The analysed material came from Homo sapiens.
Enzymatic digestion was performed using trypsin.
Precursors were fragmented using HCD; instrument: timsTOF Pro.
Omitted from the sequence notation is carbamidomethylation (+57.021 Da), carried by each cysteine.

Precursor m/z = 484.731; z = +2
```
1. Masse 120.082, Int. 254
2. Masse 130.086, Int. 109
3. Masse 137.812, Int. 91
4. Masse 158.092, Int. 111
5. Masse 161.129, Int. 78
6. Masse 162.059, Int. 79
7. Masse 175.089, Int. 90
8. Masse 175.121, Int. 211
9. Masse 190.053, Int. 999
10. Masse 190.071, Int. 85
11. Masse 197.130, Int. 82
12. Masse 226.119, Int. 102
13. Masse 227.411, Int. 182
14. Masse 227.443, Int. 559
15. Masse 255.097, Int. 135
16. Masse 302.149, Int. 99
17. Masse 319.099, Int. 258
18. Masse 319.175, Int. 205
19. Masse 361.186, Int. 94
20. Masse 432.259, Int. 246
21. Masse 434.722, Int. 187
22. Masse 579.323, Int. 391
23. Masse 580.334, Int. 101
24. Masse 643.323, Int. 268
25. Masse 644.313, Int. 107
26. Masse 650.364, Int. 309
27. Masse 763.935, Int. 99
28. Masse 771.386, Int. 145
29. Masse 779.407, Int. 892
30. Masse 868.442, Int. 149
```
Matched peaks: 175.121 is y1 +R | 319.175 is y3 +GS | 432.259 is y4 +L | 579.323 is y5 +F | 650.364 is y6 +A | 779.407 is y7 +E | 190.053 is b1 +[Acetyl]-M[Oxidation] | 319.099 is b2 +E | 158.092 is y1-17 | 302.149 is y3-17 | 255.097 is b2-64 | 162.059 is a1 | 120.082 is F immonium
Candidates:
1. [Acetyl]-M[Oxidation]EAFLGSR: 99%
Mods: acetylation on the N-terminus and oxidation on M1
Molecular formula: C41H65N11O14S
Monoisotopic mass: 967.4433 Da
Matched intensity: 62%
Bonds covered: 6 of 7
From protein: Proteasome subunit beta type-4 (PSMB4, P28070)
Organism: Homo sapiens
Observed mass: 967.447 Da
Order taken from the database: G6-S7